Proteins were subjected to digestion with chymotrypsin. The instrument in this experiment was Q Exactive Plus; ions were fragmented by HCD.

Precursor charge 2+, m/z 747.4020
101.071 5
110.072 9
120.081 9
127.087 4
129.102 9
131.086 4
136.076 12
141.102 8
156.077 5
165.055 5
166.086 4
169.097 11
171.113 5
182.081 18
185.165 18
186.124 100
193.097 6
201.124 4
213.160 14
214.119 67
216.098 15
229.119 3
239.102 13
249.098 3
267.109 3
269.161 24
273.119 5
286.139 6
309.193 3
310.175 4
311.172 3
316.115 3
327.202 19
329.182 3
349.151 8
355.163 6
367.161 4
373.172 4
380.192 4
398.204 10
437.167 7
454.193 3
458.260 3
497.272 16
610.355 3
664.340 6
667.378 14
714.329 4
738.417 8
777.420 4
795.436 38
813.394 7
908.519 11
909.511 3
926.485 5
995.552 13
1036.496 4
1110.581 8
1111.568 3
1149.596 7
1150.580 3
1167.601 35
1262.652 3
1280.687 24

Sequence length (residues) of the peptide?
15 residues.

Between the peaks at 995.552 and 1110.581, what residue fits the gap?
Here the gap is 115.029, a match for aspartate (D) with its residue mass of 115.027.

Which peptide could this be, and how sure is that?
NVLGDSLGAGIVEHL, probability 99%

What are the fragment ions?
110.072 imm. H; 171.113 internal LG; 185.165 internal VL-CO; 186.124 a2; 201.124 internal SL; 213.160 internal VL; 214.119 b2; 229.119 internal VE; 249.098 internal EH-H2O; 267.109 internal EH; 269.161 y2; 286.139 internal LGD; 309.193 b3-H2O; 310.175 b3-NH3; 327.202 b3; 329.182 internal SLGA; 373.172 internal LGDS; 380.192 y3-H2O; 398.204 y3; 497.272 y4; 610.355 y5; 667.378 y6; 738.417 y7; 777.420 y8-H2O; 795.436 y8; 908.519 y9; 995.552 y10; 1110.581 y11; 1149.596 y12-H2O; 1167.601 y12; 1280.687 y13